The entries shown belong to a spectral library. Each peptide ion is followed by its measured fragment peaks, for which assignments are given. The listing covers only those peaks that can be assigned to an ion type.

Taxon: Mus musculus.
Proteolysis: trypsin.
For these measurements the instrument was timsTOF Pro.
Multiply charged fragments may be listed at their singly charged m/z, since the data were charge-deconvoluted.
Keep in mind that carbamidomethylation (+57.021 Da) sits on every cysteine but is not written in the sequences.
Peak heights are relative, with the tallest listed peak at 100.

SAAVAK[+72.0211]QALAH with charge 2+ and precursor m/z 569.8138
230.115 1 b3
301.189 4 a4
329.183 5 b4
340.199 5 y3
371.228 2 int(VAK[+72.0211])
400.219 7 b5
405.731 1 y7 2+
411.236 7 y4
522.264 7 y5-NH3
539.290 14 y5
572.343 2 a6
582.325 4 b6-H2O
600.337 5 b6
739.410 34 y6
799.429 6 b8
810.447 100 y7
909.517 33 y8
912.523 5 b9
980.552 24 y9
983.546 3 b10
1138.622 46 prec
How sure: 0.90